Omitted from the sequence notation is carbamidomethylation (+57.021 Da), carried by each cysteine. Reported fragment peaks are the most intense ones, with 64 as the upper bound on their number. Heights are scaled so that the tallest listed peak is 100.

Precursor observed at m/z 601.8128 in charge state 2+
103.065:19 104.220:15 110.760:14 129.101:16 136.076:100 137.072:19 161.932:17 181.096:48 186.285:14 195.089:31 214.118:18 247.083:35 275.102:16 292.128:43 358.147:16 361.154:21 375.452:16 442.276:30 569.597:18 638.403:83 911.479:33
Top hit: YQTGDPVPVAR [75%]
What each peak is:
442.276 y(4)
638.403 y(6)
911.479 y(9)
292.128 b(2)
275.102 b(2)-NH3
136.076 immonium Y

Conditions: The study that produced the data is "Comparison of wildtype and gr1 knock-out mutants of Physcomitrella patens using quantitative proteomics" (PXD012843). Species: Physcomitrium patens. Sample details: material: protonema; treatment: high light; time: 1 h; mixed genotypes: wild type background (plastid roGFP2 sensor line) and gr1 knockout. Proteins were digested with trypsin. The spectra come from Q Exactive, and fragmentation was by HCD.